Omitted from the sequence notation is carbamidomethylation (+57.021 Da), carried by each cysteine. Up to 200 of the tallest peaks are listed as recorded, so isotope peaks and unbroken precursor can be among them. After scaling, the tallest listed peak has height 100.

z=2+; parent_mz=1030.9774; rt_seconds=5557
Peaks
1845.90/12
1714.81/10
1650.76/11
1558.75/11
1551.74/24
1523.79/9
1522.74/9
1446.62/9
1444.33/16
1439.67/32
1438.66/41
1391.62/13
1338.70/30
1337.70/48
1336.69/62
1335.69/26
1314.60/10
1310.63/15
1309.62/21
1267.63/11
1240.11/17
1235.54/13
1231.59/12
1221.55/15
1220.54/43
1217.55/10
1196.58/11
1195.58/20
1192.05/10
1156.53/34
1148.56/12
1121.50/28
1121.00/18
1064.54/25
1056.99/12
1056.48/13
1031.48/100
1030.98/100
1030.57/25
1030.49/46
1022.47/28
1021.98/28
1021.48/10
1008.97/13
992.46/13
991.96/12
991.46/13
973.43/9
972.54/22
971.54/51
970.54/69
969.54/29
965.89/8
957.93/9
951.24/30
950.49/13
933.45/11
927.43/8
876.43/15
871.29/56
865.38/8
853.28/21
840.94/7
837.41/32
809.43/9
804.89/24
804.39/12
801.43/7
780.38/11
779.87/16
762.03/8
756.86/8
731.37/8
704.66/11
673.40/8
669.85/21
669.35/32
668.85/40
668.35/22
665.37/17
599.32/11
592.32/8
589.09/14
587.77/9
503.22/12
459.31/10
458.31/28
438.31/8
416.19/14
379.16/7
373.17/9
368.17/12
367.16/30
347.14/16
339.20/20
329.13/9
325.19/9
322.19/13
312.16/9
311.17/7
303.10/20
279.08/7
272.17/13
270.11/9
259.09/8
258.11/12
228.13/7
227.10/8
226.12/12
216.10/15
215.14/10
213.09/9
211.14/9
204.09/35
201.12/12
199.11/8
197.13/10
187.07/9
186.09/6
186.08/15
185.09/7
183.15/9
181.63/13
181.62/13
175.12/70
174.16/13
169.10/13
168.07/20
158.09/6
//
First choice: MSQYLENMNIGDTIEFR (confident)
Precursor mass error: +2.9 ppm
Explained intensity: 26%
Marked peaks: y1 (175.12), y2 (322.19), y5 (665.37), y7 (837.41), y8 (950.49), y9 (1064.54), y10 (1195.58), y11 (1309.62), y12 (1438.66), y13 (1551.74), y14 (1714.81), b3 (347.14), y1-NH3 (158.09), b3-H2O (329.13), precursor-H2O(2+) (1021.98), precursor-NH3(2+) (1022.47), precursor(2+) (1030.98), SQY internal (379.16), precursor(2+)+i (1031.48), y10+i (1196.58), y11+i (1310.63), y12+i (1439.67)

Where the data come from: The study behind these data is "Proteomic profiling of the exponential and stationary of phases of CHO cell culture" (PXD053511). This one is from Cricetulus griseus. Recorded for this sample: strain: CHO-K1GS (non-antibody producing); material: cell pellet; medium: CD FortiCHO with 4 mM L-glutamine; treatment: cycloheximide before harvest; dose: 100 µg/ml for 5 min; time: 96 h (exponential phase). Digestion enzyme: trypsin. The peptide ions were fragmented by HCD; the mass spectrometer was Orbitrap Eclipse.